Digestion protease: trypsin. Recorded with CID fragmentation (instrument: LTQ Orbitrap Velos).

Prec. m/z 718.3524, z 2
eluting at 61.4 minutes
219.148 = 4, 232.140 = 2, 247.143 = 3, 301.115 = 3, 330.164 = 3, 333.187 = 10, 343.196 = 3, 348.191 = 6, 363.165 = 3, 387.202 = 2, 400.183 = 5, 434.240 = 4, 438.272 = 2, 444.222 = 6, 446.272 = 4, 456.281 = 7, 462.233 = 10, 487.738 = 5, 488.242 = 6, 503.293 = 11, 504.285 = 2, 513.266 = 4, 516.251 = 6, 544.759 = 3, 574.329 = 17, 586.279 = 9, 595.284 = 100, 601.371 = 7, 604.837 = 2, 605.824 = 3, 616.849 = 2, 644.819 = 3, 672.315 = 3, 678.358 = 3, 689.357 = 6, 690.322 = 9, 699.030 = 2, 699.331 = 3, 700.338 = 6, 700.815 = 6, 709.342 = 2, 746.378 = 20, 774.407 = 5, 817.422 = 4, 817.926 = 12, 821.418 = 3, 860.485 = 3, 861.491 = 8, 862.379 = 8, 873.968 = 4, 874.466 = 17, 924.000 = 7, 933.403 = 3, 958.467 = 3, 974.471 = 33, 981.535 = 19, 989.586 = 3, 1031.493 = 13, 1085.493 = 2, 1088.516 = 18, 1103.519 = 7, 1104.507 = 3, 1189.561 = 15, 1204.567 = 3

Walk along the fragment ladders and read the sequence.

The precursor, m/z 718.3524 with charge state 2+, has neutral mass 1434.690 Da.

The y series is read from the C-terminus and starts from water plus a proton (19.018):
y2 232.140: +213.122 = a gap, perhaps G + R, or N + V
y3 333.187: +101.047 = T
y4 446.272: +113.085 = L/I
y5 503.293: +57.021 = G
y6 574.329: +71.036 = A
y7 689.357: +115.028 = D
y8 746.378: +57.021 = G
y10 974.471: +228.093 = a gap, perhaps D + L/I, or E + V, or M + P, or N + N
y11 1031.493: +57.022 = G
y12 1088.516: +57.023 = G
y13 1189.561: +101.045 = T
What remains between the final y ion and the whole peptide (MH+)? 246.14 = a gap, perhaps F + V

b ladder as read from the N-terminus, with a proton (1.007) as the base:
b2 247.143: +246.136 = a gap, perhaps F + V
b3 348.191: +101.048 = T
b 462.233: +114.042 = a mass that would fit N, or G + G
b 690.322: +228.089 = a gap, perhaps M + P, or N + N
b 862.379: +172.057 = a gap, perhaps D + G
b 933.403: +71.024 = A
b 1103.519: +170.116 = a gap, perhaps A + V, or G + L/I
b 1204.567: +101.048 = T
Delta (MH+ - H2O - last b): 213.12 = a gap, perhaps G + R, or N + V

Partial sequence: {246.136}TGG{228.089}GDAGLT{213.122}. L is written for L/I.

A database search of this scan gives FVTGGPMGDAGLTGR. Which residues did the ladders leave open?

The gap of 246.136 is FV, calculated 246.137.
The gap of 228.089 is PM, calculated 228.093.
The gap of 213.122 is GR, calculated 213.123.
The whole peptide comes to 1434.693 Da, against 1434.690 measured.

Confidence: 0.99
Marked peaks: {"y2": 232.14, "y3": 333.19, "y4": 446.27, "y5": 503.29, "y6": 574.33, "y7": 689.36, "y8": 746.38, "y10": 974.47, "y10 2+": 487.74, "y11": 1031.49, "y11 2+": 516.25, "y12": 1088.52, "y12 2+": 544.76, "y13": 1189.56, "y13 2+": 595.28, "y14 2+": 644.82, "b2": 247.14, "b3": 348.19, "b5": 462.23, "b7": 690.32, "b9": 862.38, "b10": 933.40, "b12": 1103.52, "b13": 1204.57, "y13-H2O 2+": 586.28, "b4-H2O": 387.20, "b5-H2O": 444.22, "b7-H2O": 672.32, "a2": 219.15, "a5": 434.24, "parent-H2O 2+": 709.34, "internal-GDAG": 301.12, "internal-AGLT": 343.20, "y10 2+ iso1": 488.24}